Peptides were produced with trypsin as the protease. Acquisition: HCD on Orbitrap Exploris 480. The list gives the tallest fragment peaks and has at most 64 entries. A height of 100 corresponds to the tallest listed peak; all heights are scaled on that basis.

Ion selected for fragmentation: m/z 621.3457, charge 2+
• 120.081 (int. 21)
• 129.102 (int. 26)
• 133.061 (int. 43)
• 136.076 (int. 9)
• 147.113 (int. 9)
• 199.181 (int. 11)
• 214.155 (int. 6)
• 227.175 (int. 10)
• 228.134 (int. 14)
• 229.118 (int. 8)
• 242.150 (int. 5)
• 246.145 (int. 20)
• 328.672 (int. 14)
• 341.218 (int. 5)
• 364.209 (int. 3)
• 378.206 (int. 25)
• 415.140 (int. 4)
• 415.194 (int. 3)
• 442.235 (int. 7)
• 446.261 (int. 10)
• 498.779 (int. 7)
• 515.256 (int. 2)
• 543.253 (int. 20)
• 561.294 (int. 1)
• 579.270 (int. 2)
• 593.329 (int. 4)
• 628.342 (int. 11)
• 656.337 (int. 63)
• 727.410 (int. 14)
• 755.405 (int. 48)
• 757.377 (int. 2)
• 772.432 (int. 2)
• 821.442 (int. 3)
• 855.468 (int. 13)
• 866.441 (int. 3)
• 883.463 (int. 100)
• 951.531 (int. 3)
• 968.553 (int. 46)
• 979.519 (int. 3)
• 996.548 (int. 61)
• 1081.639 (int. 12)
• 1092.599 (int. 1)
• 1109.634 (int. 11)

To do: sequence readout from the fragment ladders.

Precursor: m/z 621.3457; charge: 2+; neutral mass: 1240.677 Da.

Series: b; read from: N-terminus; start: a proton (1.007):
b? 415.194: +414.187 = a gap, left open
b? 543.253: +128.059 = Q
b? 656.337: +113.084 = L/I
b? 755.405: +99.068 = V
b? 883.463: +128.058 = Q
b? 996.548: +113.085 = L/I
b? 1109.634: +113.086 = L/I
Subtracting water and the last b ion from MH+: 114.04 = N

Putting the steps together: {414.187}QLVQLLN. This is not a full sequence. Any L could be I.

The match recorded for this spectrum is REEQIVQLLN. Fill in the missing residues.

The gap of 414.187 is REE, calculated 414.186.
The whole peptide comes to 1240.678 Da, against 1240.677 measured.

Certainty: 0.99
Annotated peaks: {"b(7)": 883.46, "b(5)": 656.34, "b(8)": 996.55, "b(6)": 755.41, "a(8)": 968.55, "y(1)": 133.06, "b(6)++": 378.21, "y(2)": 246.15, "b(4)": 543.25, "y(2)-H2O": 228.13, "b(5)++": 328.67, "a(6)": 727.41, "a(7)": 855.47, "a(9)": 1081.64, "b(9)": 1109.63, "a(5)": 628.34, "int LL-CO": 199.18, "int LL": 227.18, "y(2)-NH3": 229.12, "b(7)++": 442.24, "b(8)++": 498.78, "int QI-CO": 214.16, "int QI": 242.15, "y(3)-H2O": 341.22, "b(3)": 415.19, "b(8)-NH3": 979.52, "b(7)-NH3": 866.44, "a(4)": 515.26, "b(9)-NH3": 1092.60}